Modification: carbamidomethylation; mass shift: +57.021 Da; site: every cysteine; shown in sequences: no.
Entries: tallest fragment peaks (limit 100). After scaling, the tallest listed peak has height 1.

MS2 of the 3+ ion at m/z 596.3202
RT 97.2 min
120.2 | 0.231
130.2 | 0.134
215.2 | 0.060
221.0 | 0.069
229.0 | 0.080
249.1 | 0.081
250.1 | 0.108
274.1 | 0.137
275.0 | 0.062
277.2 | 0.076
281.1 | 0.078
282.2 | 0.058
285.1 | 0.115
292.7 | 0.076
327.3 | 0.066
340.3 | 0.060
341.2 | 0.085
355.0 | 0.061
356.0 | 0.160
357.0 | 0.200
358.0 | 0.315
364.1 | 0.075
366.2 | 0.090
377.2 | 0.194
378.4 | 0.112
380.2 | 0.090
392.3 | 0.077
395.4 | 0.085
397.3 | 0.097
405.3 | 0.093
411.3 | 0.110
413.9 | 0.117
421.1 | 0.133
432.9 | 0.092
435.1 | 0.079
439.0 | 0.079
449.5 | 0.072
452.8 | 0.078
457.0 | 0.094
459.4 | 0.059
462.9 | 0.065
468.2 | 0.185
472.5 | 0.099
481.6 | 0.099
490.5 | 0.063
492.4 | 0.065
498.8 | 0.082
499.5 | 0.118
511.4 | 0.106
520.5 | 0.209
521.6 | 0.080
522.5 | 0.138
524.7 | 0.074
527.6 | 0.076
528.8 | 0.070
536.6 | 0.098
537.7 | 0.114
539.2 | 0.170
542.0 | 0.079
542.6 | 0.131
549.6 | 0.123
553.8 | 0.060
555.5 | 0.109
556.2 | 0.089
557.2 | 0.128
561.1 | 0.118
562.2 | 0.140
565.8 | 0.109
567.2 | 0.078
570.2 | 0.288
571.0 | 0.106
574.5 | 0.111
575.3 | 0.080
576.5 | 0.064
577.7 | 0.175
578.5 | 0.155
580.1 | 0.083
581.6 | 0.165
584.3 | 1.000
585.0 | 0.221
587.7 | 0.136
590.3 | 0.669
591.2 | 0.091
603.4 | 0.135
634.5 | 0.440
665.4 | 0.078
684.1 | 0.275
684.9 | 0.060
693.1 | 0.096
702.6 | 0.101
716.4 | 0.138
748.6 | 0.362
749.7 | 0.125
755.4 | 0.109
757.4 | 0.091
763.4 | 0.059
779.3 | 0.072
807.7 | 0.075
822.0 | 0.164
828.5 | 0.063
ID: [+43.0058]-TFEVIDNVLVDARPR
Estimated probability: 0.90
Chemical formula: C78H127N23O25; Bonds covered: 7 of 14; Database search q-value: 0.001; Precursor neutral mass: 1785.939 Da; Stretches of unproven order: D6-V8, V10-R15
Fragment matches: 413.9 y7++, 577.7 y10++, 634.5 y11++, 684.1 y12++, 748.6 y13++, 822.0 y14++, 421.1 b3, 537.7 b9++, 274.1 b2-H2O, 499.5 y4 or y13+++, 590.3 prec-H2O+++, 120.2 Imm-F

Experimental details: The analysed material came from Methylorubrum extorquens PA1. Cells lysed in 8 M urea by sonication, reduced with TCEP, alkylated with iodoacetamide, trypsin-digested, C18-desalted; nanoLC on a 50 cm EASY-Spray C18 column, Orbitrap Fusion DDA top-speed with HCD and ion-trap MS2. Conditions of this sample: strain: PA1; material: bacterial cells; setting: in planta (Arabidopsis thaliana phyllosphere). Digested with trypsin. Acquired on Orbitrap Fusion with HCD. Fragments were measured at unit resolution, so match them within 0.5 m/z.